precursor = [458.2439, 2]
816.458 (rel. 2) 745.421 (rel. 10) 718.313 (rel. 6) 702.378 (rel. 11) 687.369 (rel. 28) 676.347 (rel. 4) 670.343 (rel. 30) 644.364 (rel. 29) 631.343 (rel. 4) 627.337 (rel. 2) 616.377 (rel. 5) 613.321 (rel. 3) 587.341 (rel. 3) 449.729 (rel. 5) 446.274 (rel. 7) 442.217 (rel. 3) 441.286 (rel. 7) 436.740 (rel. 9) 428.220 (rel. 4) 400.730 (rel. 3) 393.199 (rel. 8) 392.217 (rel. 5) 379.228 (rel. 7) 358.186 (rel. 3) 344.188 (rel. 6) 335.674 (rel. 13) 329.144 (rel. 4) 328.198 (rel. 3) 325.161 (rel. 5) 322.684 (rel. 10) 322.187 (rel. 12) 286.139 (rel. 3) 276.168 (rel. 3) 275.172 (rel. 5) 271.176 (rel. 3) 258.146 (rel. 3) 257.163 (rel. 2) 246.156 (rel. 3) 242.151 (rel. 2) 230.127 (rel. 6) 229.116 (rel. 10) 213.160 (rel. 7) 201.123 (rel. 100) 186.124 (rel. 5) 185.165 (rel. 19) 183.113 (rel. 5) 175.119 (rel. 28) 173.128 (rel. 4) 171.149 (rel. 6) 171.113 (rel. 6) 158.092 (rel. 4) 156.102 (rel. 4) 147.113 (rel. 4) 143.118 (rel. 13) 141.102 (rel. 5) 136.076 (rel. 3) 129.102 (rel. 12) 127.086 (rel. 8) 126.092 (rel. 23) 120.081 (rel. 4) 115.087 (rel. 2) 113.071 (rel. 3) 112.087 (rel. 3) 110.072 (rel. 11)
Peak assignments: y1 +R at 175.12; y2 +F at 322.19; y5 +GK(carb)H at 687.37; y5^2 at 344.19; y6^2 +I at 400.73; b2 +DI at 229.12; b3 +G at 286.14; y1-NH3 at 158.09; y3-NH3 at 442.22; y4-NH3 at 613.32; y5-NH3 at 670.34; y5-NH3^2 at 335.67; y6-NH3^2 at 392.22; a2 at 201.12; a3 at 258.15; parent-NH3^2 at 449.73; internal IG-CO at 143.12; internal IG at 171.11; immonium H at 110.07; immonium R-NH3 at 112.09; immonium F at 120.08
Proposed peptide: DIGK(carb)HFR
ID confidence: fair
Precursor neutral mass: 914.473 Da

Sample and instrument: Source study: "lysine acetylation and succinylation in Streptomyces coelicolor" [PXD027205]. The sample was taken from Streptomyces coelicolor. Proteins were cut into peptides with trypsin. For these measurements the instrument was Q Exactive HF-X and fragmentation was done by HCD.